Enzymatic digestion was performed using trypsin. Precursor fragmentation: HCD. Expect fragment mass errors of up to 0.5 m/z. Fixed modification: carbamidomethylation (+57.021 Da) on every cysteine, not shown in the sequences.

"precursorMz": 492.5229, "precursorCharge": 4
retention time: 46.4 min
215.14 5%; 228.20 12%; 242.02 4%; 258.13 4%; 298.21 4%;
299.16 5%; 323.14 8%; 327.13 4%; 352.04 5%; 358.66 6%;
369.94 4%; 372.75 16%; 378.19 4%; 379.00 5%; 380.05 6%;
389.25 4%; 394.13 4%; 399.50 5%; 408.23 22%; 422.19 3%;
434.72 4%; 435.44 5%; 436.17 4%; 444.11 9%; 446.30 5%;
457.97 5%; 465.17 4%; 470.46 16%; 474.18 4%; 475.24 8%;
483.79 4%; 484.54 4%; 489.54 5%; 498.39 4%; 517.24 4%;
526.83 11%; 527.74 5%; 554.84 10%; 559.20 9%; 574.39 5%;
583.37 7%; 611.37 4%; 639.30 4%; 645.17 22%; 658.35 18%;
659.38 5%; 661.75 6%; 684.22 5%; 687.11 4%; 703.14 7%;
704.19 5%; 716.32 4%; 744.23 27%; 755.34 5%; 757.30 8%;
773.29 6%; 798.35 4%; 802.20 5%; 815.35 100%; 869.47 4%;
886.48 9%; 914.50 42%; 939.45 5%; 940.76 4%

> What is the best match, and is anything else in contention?
MKAEGADVIIALAHTGIEK, 0.99

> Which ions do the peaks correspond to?
684.22 [y6] | 755.34 [y7] | 939.45 [y9] | 470.46 [y9 2+] | 526.83 [y10 2+] | 583.37 [y11 2+] | 517.24 [b5] | 703.14 [b7] | 802.20 [b8] | 242.02 [b2-H2O]

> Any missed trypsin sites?
Cleavage did not occur after K2; the total is 1.